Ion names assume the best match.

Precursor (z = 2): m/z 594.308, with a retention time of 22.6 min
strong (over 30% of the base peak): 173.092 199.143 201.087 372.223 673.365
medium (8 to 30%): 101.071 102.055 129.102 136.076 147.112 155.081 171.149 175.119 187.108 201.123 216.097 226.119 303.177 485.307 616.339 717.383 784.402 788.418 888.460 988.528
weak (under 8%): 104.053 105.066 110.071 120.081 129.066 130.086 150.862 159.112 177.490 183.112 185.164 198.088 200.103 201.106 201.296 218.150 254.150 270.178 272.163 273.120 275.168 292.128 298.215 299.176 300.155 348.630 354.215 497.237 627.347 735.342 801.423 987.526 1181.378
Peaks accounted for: 147.112 = y1 +K, 218.150 = y2 +A, 275.168 = y3 +G, 372.223 = y4 +P, 485.307 = y5 +L, 673.365 = y7 +GM, 801.423 = y8 +Q, 888.460 = y9 +S, 987.526 = y10 +V, 201.087 = b2 +AE, 300.155 = b3 +V, 129.102 = y1-H2O, 130.086 = y1-NH3, 201.123 = y2-NH3, 354.215 = y4-H2O, 784.402 = y8-NH3, 497.237 = b5-H2O, 173.092 = a2, 272.163 = a3, 129.066 = int(GA), 155.081 = int(PG), 159.112 = int(VS-CO), 187.108 = int(VS), 198.088 = int(SQ-H2O), 216.097 = int(SQ), 226.119 = int(PGA), 273.120 = int(SQG), 101.071 = immonium Q, 102.055 = immonium E, 104.053 = immonium M
Match: AEVSQGMLPGAK
P(correct): 99%
PTMs: none
Backbone bonds with an ion: 9 of 11
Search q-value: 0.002
Protein match: PspA/IM30 family protein (PCOR1329_LOCUS5771, A0ABN9PXF2)
Residues: 101-112
Neutral mass: 1186.601 Da

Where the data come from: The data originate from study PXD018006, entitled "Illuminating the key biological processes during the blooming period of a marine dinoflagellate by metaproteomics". The sample was obtained from Prorocentrum donghaiense. Conditions of this sample: material: cells (field phytoplankton); setting: coastal sea, dinoflagellate bloom area; extract: tryptic peptides, high-pH reversed-phase fraction. Digest: trypsin. Instrument used: Q Exactive HF. Fragmentation used: HCD.